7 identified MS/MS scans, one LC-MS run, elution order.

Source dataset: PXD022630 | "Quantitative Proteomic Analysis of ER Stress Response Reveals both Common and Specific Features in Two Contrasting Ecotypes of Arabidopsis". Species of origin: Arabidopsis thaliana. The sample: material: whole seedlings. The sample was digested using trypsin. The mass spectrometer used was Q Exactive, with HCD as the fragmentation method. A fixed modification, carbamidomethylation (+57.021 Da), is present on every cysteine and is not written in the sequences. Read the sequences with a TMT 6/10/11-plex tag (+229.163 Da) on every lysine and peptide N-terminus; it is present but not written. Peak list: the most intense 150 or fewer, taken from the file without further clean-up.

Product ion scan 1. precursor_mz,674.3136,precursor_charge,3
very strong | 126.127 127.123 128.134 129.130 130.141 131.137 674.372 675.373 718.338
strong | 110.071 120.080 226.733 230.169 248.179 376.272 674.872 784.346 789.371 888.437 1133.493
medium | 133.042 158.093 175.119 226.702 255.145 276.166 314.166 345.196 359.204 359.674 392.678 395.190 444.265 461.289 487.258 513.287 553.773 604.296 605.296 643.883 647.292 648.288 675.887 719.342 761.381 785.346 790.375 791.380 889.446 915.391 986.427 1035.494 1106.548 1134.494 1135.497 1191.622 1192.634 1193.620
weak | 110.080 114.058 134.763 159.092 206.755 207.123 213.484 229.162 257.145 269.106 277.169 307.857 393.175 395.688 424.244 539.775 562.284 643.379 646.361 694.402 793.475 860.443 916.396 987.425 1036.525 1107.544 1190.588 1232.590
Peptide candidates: {"DVCNAVFAMHCQSPR": "99%"}
Explained intensity: 65%
Identified fragments:
| m/z | ion |
|---|---|
| 131.14 | reporter ion |
| 126.13 | reporter ion |
| 129.13 | reporter ion |
| 130.14 | reporter ion |
| 127.12 | reporter ion |
| 128.13 | reporter ion |
| 718.34 | b4 |
| 789.37 | b5 |
| 110.07 | immonium H |
| 230.17 | intact tag |
| 120.08 | immonium F |
| 1133.49 | y9 |
| 888.44 | b6 |
| 784.35 | y6 |
| 444.27 | b2 |
| 790.38 | b5+i |
| 986.43 | y8 |
| 175.12 | y1 |
| 719.34 | b4+i |
| 647.29 | y5 |
| 604.30 | b3 |
| 915.39 | y7 |
| 889.45 | b6+i |
| 761.38 | a5 |
| 345.20 | b1 |
| 1106.55 | b8 |
| 1134.49 | y9+i |
| 1135.50 | y9+2i |
| 785.35 | y6+i |
| 648.29 | y5+i |
| 791.38 | b5+2i |
| 392.68 | y6(2+) |
| 605.30 | b3+i |
| 359.20 | y3 |
| 487.26 | y4 |
| 133.04 | immonium C(cam) |
| 158.09 | y1-NH3 |
| 255.15 | y2-NH3 |
| 987.43 | y8+i |
| 916.40 | y7+i |
| 1107.54 | b8+i |
| 860.44 | a6 |
| 269.11 | internal MH |
| 393.18 | y6(2+)+i |

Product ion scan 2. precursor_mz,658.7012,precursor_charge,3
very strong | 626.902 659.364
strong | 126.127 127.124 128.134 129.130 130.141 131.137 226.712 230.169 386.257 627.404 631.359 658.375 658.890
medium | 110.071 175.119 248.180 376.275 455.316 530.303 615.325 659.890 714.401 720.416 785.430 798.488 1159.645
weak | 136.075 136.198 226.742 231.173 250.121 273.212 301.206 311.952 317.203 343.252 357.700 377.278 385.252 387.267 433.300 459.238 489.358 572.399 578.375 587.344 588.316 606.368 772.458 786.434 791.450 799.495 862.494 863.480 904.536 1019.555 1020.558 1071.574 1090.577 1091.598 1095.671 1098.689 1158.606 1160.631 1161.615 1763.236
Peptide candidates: {"AAQDVAVADLAPTHPIR": "99%"}
Explained intensity: 42% | Protein match: 14-3-3-like protein G-BOX factor 14 kappa (GRF8, P48348) | Position in protein: 160-176
Identified fragments:
| m/z | ion |
|---|---|
| 131.14 | reporter ion |
| 128.13 | reporter ion |
| 130.14 | reporter ion |
| 126.13 | reporter ion |
| 127.12 | reporter ion |
| 129.13 | reporter ion |
| 230.17 | intact tag |
| 615.33 | b4 |
| 785.43 | b6 |
| 110.07 | immonium H |
| 175.12 | y1 |
| 714.40 | b5 |
| 720.42 | y6 |
| 385.25 | y3 |
| 791.45 | y7 |
| 1090.58 | y10 |
| 273.21 | a1 |
| 1019.56 | y9 |
| 231.17 | intact tag+i |
| 301.21 | b1 |
| 1020.56 | y9+i |
| 904.54 | y8 |
| 786.43 | b6+i |

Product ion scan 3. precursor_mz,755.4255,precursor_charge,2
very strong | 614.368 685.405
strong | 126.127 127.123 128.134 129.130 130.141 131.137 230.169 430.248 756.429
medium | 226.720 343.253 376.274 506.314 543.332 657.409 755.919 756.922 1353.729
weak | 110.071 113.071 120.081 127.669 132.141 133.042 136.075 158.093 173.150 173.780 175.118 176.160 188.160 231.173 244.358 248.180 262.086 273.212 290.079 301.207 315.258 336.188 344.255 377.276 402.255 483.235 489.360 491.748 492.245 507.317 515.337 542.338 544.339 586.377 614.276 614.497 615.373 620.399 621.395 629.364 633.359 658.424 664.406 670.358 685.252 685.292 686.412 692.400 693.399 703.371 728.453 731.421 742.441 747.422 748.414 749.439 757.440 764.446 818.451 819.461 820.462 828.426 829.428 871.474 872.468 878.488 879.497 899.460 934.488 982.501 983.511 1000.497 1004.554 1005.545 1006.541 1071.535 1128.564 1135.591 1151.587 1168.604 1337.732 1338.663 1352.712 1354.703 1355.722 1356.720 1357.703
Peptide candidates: {"LYWANQEK": "90%"}
Explained intensity: 40%
Identified fragments:
| m/z | ion |
|---|---|
| 129.13 | reporter ion |
| 131.14 | reporter ion |
| 230.17 | intact tag |
| 130.14 | reporter ion |
| 126.13 | reporter ion |
| 128.13 | reporter ion |
| 127.12 | reporter ion |
| 376.27 | y1 |
| 506.31 | b2 |
| 343.25 | b1 |
| 615.37 | y3-H2O |
| 747.42 | y4 |
| 315.26 | a1 |
| 231.17 | intact tag+i |
| 1005.55 | b6 |
| 507.32 | b2+i |
| 377.28 | y1+i |
| 344.26 | b1+i |
| 132.14 | reporter ion+i |
| 1004.55 | y6 |
| 692.40 | b3 |
| 818.45 | y5 |
| 136.08 | immonium Y |
| 1006.54 | b6+i |
| 664.41 | a3 |
| 748.41 | y4+i |
| 633.36 | y3 |

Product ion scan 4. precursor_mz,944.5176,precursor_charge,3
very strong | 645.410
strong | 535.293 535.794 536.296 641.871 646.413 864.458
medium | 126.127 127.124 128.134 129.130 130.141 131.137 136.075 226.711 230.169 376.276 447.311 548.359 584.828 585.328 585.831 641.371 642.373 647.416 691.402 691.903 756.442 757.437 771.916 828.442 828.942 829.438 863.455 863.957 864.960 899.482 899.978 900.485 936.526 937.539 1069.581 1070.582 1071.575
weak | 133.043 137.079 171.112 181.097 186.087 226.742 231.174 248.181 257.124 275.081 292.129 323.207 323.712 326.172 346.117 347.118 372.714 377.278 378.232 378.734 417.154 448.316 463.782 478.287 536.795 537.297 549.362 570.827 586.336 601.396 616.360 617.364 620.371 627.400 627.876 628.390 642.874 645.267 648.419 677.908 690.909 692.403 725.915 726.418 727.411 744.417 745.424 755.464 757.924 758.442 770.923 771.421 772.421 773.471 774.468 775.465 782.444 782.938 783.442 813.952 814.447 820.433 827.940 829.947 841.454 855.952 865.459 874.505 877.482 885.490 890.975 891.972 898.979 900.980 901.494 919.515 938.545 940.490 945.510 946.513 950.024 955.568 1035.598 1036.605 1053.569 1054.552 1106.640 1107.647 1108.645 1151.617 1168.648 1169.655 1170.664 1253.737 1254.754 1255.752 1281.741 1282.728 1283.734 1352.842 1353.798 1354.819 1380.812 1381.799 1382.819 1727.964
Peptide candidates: {"RTEQPLDVLVCNAAVYQPTAK": "99%"}
Explained intensity: 72%
Identified fragments:
| m/z | ion |
|---|---|
| 645.41 | y4 |
| 646.41 | y4+i |
| 535.79 | b7(2+)+i |
| 535.29 | b7(2+) |
| 641.87 | b9(2+)+i |
| 536.30 | b7(2+)+2i |
| 130.14 | reporter ion |
| 585.33 | b8(2+)+i |
| 642.37 | b9(2+)+2i |
| 641.37 | b9(2+) |
| 131.14 | reporter ion |
| 584.83 | b8(2+) |
| 128.13 | reporter ion |
| 127.12 | reporter ion |
| 376.28 | y1 |
| 447.31 | y2 |
| 1070.58 | b7+i |
| 126.13 | reporter ion |
| 230.17 | intact tag |
| 647.42 | y4+2i |
| 937.54 | b6-NH3 |
| 129.13 | reporter ion |
| 1069.58 | b7 |
| 136.08 | immonium Y |
| 936.53 | y6 |
| 548.36 | y3 |
| 585.83 | b8(2+)+2i |
| 756.44 | y5-NH3 |
| 757.44 | y5-NH3+i |
| 771.92 | b11(2+)+2i |
| 863.46 | b13(2+) |
| 1071.58 | b7+2i |
| 1282.73 | b9+i |
| 827.94 | b12(2+) |
| 938.55 | b6-NH3+i |
| 690.91 | b10(2+) |
| 1381.80 | b10+i |
| 642.87 | b9(2+)+3i |
| 771.42 | b11(2+)+i |
| 275.08 | internal CN |
| 773.47 | y5 |
| 448.32 | y2+i |
| 549.36 | y3+i |
| 1169.66 | b8+i |
| 536.80 | b7(2+)+3i |
| 1283.73 | b9+2i |
| 616.36 | b3 |
| 346.12 | internal CNA |
| 1168.65 | b8 |
| 758.44 | y5-NH3+2i |
| 1281.74 | b9 |
| 1380.81 | b10 |
| 292.13 | internal YQ |
| 586.34 | b8(2+)+3i |
| 377.28 | y1+i |
| 774.47 | y5+i |
| 133.04 | immonium C(cam) |
| 628.39 | y4-NH3 |
| 1036.61 | y7+i |
| 898.98 | b14(2+) |
| 770.92 | b11(2+) |
| 1035.60 | y7 |
| 744.42 | b4 |
| 1253.74 | a9 |
| 1382.82 | b10+2i |
| 417.15 | internal CNAA |
| 1254.75 | a9+i |
| 1106.64 | y8 |
| 745.42 | b4+i |
| 257.12 | internal NAA |
| 323.21 | y4(2+) |
| 627.40 | y4-H2O |
| 772.42 | b11(2+)+3i |
| 186.09 | internal NA |
| 1107.65 | y8+i |
| 1170.66 | b8+2i |
| 171.11 | internal AV |
| 326.17 | internal PLD |
| 378.23 | y5-H2O(2+) |
| 755.46 | y5-H2O |
| 1255.75 | a9+2i |
| 1108.65 | y8+2i |
| 775.47 | y5+2i |
| 231.17 | intact tag+i |
| 372.71 | b4(2+) |
| 323.71 | y4(2+)+i |
| 137.08 | immonium Y+i |
| 1151.62 | b8-NH3 |
| 617.36 | b3+i |
| 648.42 | y4+3i |
| 919.52 | y6-NH3 |

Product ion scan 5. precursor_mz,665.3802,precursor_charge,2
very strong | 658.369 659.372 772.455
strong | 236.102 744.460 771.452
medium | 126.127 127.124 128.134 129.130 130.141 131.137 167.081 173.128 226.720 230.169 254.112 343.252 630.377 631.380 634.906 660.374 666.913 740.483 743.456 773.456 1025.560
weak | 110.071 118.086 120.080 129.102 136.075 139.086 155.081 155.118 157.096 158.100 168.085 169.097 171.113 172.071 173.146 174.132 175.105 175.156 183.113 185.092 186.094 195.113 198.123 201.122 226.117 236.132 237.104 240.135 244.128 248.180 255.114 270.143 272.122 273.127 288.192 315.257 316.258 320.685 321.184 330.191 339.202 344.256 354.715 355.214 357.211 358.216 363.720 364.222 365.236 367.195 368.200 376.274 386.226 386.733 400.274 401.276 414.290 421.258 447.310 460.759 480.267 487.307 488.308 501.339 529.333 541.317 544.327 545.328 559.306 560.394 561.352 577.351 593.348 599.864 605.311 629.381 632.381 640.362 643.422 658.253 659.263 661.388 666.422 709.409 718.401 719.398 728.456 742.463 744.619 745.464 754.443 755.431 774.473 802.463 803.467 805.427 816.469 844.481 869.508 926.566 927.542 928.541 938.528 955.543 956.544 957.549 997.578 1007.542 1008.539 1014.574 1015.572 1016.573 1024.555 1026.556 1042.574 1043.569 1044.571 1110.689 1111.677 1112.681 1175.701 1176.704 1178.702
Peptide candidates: {"LGSGNLPSSIGV": "99%"}
Explained intensity: 43%
Identified fragments:
| m/z | ion |
|---|---|
| 658.37 | b5 |
| 771.45 | b6 |
| 743.46 | a6 |
| 254.11 | internal PSS-H2O |
| 131.14 | reporter ion |
| 230.17 | intact tag |
| 126.13 | reporter ion |
| 128.13 | reporter ion |
| 129.13 | reporter ion |
| 130.14 | reporter ion |
| 127.12 | reporter ion |
| 343.25 | b1 |
| 630.38 | a5 |
| 255.11 | internal PSS-H2O+i |
| 544.33 | b4 |
| 272.12 | internal PSS |
| 1024.56 | b9-H2O |
| 315.26 | a1 |
| 175.11 | y2 |
| 545.33 | b4+i |
| 157.10 | y2-H2O |
| 118.09 | y1 |
| 487.31 | b3 |
| 357.21 | y4-H2O |
| 955.54 | b8 |
| 400.27 | b2 |
| 488.31 | b3+i |
| 344.26 | b1+i |
| 1042.57 | b9 |
| 559.31 | y6 |
| 1014.57 | a9 |
| 288.19 | y3 |
| 273.13 | internal PSS+i |
| 927.54 | a8 |
| 640.36 | b5-H2O |
| 358.22 | y4-H2O+i |
| 401.28 | b2+i |
| 158.10 | y2-H2O+i |
| 316.26 | a1+i |

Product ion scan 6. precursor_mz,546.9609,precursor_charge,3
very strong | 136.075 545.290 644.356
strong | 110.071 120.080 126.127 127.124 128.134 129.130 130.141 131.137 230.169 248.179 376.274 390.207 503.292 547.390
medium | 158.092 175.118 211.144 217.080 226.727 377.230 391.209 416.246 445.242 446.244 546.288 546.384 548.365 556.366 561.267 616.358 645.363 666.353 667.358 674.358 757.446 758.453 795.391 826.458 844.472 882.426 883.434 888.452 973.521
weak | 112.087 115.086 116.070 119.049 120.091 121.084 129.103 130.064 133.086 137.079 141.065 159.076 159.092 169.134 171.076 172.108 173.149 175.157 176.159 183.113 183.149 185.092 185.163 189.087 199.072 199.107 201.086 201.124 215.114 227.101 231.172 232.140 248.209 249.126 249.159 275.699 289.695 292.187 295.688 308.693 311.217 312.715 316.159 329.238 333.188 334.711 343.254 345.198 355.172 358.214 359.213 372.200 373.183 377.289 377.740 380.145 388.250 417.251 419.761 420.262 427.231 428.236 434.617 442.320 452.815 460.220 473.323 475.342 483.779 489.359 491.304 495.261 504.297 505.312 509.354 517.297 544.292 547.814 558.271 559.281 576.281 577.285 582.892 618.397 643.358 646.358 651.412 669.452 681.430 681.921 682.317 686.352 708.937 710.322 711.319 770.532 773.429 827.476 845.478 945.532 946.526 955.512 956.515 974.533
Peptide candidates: {"WEVISEYIGTGR": "99%"}
Explained intensity: 58%
Identified fragments:
| m/z | ion |
|---|---|
| 136.08 | immonium Y |
| 545.29 | b2 |
| 644.36 | b3 |
| 390.21 | y4 |
| 230.17 | intact tag |
| 127.12 | reporter ion |
| 130.14 | reporter ion |
| 126.13 | reporter ion |
| 128.13 | reporter ion |
| 129.13 | reporter ion |
| 131.14 | reporter ion |
| 503.29 | y5 |
| 666.35 | y6 |
| 645.36 | b3+i |
| 882.43 | y8 |
| 757.45 | b4 |
| 546.29 | b2+i |
| 973.52 | b6 |
| 175.12 | y1 |
| 826.46 | b5-H2O |
| 616.36 | a3 |
| 844.47 | b5 |
| 883.43 | y8+i |
| 158.09 | y1-NH3 |
| 391.21 | y4+i |
| 758.45 | b4+i |
| 795.39 | y7 |
| 217.08 | internal SE |
| 416.25 | b1 |
| 667.36 | y6+i |
| 215.11 | y2-NH3 |
| 955.51 | b6-H2O |
| 183.11 | internal IS-H2O |
| 504.30 | y5+i |
| 974.53 | b6+i |
| 159.08 | internal GT |
| 517.30 | a2 |
| 189.09 | internal SE-CO |
| 333.19 | y3 |
| 137.08 | immonium Y+i |
| 372.20 | y4-H2O |
| 845.48 | b5+i |
| 417.25 | b1+i |
| 199.07 | internal SE-H2O |
| 159.09 | immonium W |
| 112.09 | immonium R-NH3 |
| 373.18 | y4-NH3 |
| 231.17 | intact tag+i |
| 945.53 | a6 |
| 956.52 | b6-H2O+i |
| 201.12 | internal IS |
| 646.36 | b3+2i |
| 316.16 | y3-NH3 |
| 388.25 | a1 |
| 232.14 | y2 |
| 380.15 | internal SEY |
| 141.07 | internal GT-H2O |

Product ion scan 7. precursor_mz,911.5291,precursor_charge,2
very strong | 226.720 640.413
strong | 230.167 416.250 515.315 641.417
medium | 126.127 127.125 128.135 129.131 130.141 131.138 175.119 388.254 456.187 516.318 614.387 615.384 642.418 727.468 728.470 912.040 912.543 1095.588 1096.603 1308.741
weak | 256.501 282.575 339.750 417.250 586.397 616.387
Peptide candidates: {"WVVLPGWDPVVAVR": "90%"}
Explained intensity: 75%
Identified fragments:
| m/z | ion |
|---|---|
| 640.41 | y6 |
| 641.42 | y6+i |
| 515.32 | b2 |
| 230.17 | intact tag |
| 416.25 | b1 |
| 614.39 | b3 |
| 126.13 | reporter ion |
| 130.14 | reporter ion |
| 727.47 | b4 |
| 129.13 | reporter ion |
| 127.13 | reporter ion |
| 615.38 | b3+i |
| 728.47 | b4+i |
| 128.14 | reporter ion |
| 516.32 | b2+i |
| 175.12 | y1 |
| 456.19 | internal PGWD |
| 131.14 | reporter ion |
| 642.42 | y6+2i |
| 388.25 | a1 |
| 1095.59 | y10 |
| 417.25 | b1+i |
| 586.40 | a3 |
| 616.39 | b3+2i |